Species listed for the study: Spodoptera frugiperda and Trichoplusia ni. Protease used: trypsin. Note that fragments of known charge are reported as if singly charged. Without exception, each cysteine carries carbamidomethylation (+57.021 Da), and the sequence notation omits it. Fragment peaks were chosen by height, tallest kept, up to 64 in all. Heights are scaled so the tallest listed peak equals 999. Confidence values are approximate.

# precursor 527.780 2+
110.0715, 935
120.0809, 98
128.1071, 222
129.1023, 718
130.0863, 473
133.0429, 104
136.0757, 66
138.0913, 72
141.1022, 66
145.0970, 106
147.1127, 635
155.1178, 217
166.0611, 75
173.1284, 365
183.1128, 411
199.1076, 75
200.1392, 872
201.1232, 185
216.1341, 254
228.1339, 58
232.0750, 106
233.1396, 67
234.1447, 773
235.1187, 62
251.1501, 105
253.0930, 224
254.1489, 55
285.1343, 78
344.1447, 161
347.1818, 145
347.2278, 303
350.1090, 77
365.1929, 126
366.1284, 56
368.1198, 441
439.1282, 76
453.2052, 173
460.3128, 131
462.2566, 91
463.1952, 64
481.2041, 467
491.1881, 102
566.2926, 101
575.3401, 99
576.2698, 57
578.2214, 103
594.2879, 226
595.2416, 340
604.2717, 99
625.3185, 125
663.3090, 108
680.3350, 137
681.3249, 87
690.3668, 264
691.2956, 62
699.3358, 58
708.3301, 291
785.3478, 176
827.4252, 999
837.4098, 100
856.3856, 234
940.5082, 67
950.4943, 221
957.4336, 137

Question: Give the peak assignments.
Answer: 147.11 [y1]; 234.14 [y2]; 347.23 [y3]; 460.31 [y4]; 575.34 [y5]; 690.37 [y6]; 827.43 [y7]; 940.51 [y8]; 228.13 [b2]; 365.19 [b3]; 595.24 [b5]; 708.33 [b6]; 129.10 [y1-H2O]; 130.09 [y1-NH3]; 216.13 [y2-H2O]; 347.18 [b3-H2O]; 463.20 [b4-NH3]; 578.22 [b5-NH3]; 200.14 [a2]; 680.34 [a6]; 173.13 [internal LS-CO]; 183.11 [internal LS-H2O]; 201.12 [internal LS]; 251.15 [internal LH]; 253.09 [internal HD]; 344.14 [internal DDI]; 368.12 [internal HDD]; 481.20 [internal LHDD]; 110.07 [imm(H)]

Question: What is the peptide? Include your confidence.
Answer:
#1 NLHDDILSK: 0.99